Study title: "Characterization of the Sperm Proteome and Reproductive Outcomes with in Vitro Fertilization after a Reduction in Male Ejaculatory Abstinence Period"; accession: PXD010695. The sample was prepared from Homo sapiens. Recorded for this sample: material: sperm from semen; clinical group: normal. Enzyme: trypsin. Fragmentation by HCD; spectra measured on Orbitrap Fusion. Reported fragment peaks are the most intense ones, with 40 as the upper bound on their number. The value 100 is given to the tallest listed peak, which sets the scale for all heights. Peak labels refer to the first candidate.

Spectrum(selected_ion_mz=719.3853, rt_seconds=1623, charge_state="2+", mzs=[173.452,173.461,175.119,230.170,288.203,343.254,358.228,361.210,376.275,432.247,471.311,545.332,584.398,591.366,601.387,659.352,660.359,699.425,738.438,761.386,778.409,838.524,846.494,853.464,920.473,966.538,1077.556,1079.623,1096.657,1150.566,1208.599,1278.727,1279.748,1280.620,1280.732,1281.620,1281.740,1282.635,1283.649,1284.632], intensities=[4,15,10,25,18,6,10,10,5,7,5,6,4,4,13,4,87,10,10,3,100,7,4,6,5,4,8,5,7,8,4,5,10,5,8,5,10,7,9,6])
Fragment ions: 175.119: y1 | 230.170: whole tag | 288.203: y2 | 361.210: b1 | 432.247: b2 | 545.332: b3 | 660.359: b4 | 761.386: y6-NH3 | 778.409: y6 | 920.473: b6 | 1077.556: y9 | 1150.566: b8
Putative IDs:
- (tmt)-MALDPYTELR | 0.99
PTMs: a TMT 6/10/11-plex tag on the N-terminus | Chemical formula: C61[13C]4H105N14[15N]O19S | Theoretical neutral mass: 1436.7536 Da | Mass error: +1.7 ppm | Bonds covered: 7 of 9 | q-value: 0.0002 | Source protein: EF-hand domain-containing protein 1 (EFHC1, Q5JVL4) | Precursor neutral mass: 1436.756 Da | Order not shown by the fragments: P5-Y6, T7-E8